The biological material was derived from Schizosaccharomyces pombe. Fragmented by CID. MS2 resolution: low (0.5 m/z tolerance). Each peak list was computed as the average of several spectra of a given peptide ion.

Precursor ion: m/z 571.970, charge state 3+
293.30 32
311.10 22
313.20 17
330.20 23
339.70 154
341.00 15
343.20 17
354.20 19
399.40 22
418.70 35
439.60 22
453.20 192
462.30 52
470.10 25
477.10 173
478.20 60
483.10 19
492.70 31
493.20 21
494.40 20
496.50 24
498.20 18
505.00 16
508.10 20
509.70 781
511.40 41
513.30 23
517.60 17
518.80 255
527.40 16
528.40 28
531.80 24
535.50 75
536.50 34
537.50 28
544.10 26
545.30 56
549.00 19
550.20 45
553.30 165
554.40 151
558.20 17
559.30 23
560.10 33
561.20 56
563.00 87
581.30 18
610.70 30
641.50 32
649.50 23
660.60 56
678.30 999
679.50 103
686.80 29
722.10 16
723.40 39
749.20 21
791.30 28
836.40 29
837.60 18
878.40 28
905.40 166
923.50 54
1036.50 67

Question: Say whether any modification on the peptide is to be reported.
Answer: No modifications to list.

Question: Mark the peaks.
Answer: 678.30 -> y6, 339.70 -> y6^2, 791.30 -> y7 +L, 878.40 -> y8 +S, 496.50 -> y9^2 +L, 553.30 -> y10^2 +L, 513.30 -> b4, 723.40 -> b6 +PL, 836.40 -> b7 +L, 418.70 -> b7^2, 923.50 -> b8 +S, 462.30 -> b8^2, 1036.50 -> b9 +L, 518.80 -> b9^2, 477.10 -> y4-NH3, 905.40 -> b8-H2O, 453.20 -> b8-H2O^2, 509.70 -> b9-H2O^2, 478.20 -> y4-NH3 iso1, 837.60 -> b7 iso1

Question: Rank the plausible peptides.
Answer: HFDIPLLSLPSFDGR
Assignment confidence: secure, 99%
Close rivals: nothing close

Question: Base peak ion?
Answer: The peak at m/z 678.30 belongs to y6, i.e. the last 6 residues (PSFDGR), charge 1+.

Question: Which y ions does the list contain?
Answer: y6, y7, y8, y9 and y10.

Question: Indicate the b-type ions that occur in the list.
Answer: b4, b6, b7, b8 and b9.

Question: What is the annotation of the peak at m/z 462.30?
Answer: m/z 462.30 is identified as b8^2, representing the first 8 residues (HFDIPLLS), charge 2+.